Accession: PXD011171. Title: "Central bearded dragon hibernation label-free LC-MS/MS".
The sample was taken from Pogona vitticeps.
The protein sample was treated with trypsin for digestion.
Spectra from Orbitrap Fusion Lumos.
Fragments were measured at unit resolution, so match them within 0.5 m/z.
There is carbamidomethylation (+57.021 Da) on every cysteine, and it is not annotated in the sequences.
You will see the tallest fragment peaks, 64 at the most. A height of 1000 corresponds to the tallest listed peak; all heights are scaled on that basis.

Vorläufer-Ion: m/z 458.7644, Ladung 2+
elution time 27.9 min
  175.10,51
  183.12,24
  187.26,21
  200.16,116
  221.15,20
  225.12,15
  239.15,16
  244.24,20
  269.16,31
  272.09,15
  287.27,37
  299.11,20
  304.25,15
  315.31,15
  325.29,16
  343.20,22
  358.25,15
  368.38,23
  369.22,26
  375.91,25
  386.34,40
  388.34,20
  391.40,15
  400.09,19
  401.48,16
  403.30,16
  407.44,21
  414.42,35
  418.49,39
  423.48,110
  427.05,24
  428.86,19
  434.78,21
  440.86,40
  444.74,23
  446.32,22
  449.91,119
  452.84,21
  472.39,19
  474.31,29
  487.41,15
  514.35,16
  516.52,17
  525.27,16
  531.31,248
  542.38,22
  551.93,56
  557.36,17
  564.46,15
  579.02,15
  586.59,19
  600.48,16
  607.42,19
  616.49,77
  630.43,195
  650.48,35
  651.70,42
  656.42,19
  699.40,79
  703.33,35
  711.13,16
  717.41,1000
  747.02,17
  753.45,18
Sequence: AKSVGAVER
ID confidence: confident
Other contenders: none close
Mods: none; Calculated mass: 915.5138 Da; Precursor mass error: +0.5 ppm; Intensity explained: 65%; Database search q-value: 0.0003; Species: Pogona vitticeps; Precursor neutral mass: 915.514 Da; Residues the ladder does not order: A6-E8
Fragment annotation:
  175.10,51 "y_1"
  183.12,24 "b_2-NH3"
  187.26,21 "none"
  200.16,116 "b_2"
  221.15,20 "none"
  225.12,15 "none"
  239.15,16 "none"
  244.24,20 "none"
  269.16,31 "b_3-H2O"
  272.09,15 "none"
  287.27,37 "b_3"
  299.11,20 "none"
  304.25,15 "none"
  315.31,15 "none"
  325.29,16 "none"
  343.20,22 "none"
  358.25,15 "none"
  368.38,23 "none"
  369.22,26 "b_4-NH3"
  375.91,25 "none"
  386.34,40 "b_4"
  388.34,20 "none"
  391.40,15 "none"
  400.09,19 "none"
  401.48,16 "none"
  403.30,16 "none"
  407.44,21 "none"
  414.42,35 "none"
  418.49,39 "none"
  423.48,110 "y_8++"
  427.05,24 "none"
  428.86,19 "none"
  434.78,21 "none"
  440.86,40 "none"
  444.74,23 "none"
  446.32,22 "none"
  449.91,119 "precursor-H2O++"
  452.84,21 "none"
  472.39,19 "none"
  474.31,29 "y_4"
  487.41,15 "none"
  514.35,16 "none"
  516.52,17 "none"
  525.27,16 "none"
  531.31,248 "y_5"
  542.38,22 "none"
  551.93,56 "none"
  557.36,17 "none"
  564.46,15 "none"
  579.02,15 "none"
  586.59,19 "none"
  600.48,16 "none"
  607.42,19 "none"
  616.49,77 "none"
  630.43,195 "y_6"
  650.48,35 "none"
  651.70,42 "none"
  656.42,19 "none"
  699.40,79 "y_7-H2O"
  703.33,35 "none"
  711.13,16 "none"
  717.41,1000 "y_7"
  747.02,17 "none"
  753.45,18 "none"